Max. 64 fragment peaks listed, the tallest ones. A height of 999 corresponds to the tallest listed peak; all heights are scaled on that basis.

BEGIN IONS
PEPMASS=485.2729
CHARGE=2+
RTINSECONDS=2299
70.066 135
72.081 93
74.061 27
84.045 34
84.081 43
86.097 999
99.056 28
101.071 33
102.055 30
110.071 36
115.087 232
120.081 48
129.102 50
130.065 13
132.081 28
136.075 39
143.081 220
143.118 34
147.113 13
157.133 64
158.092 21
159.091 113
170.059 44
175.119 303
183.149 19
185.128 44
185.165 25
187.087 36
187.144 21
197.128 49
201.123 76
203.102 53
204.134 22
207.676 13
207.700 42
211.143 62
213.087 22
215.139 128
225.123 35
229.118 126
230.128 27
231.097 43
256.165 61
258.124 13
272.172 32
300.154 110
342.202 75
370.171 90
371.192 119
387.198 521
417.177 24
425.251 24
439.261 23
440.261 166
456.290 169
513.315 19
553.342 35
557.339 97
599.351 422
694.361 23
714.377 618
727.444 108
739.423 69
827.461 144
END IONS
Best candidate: AALDLVPDR
Assignment confidence: 99%
Precursor mass error: +2.2 ppm | Explained intensity: 70% | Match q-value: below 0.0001 | Observed mass: 968.531 Da | Order taken from the database: L5-V6, P7-D8
Peaks accounted for:
70.066,immonium P
72.081,immonium V
86.097,immonium L/I
115.087,a2
143.081,b2
157.133,AL-CO internal
158.092,y1-NH3
175.119,y1
185.128,AL internal
197.128,VP internal
201.123,LD-CO internal
213.087,PD internal
229.118,LD internal
256.165,b3
300.154,ALD internal
342.202,LDL internal
370.171,y3-NH3
371.192,b4
387.198,y3
599.351,y5
714.377,y6
827.461,y7

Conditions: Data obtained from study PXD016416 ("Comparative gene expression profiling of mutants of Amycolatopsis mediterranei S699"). organism=Amycolatopsis mediterranei S699. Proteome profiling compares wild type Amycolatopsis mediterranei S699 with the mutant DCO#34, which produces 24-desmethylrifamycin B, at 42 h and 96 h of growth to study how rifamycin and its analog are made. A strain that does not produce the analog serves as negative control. Enzyme: trypsin. Source instrument: Q Exactive.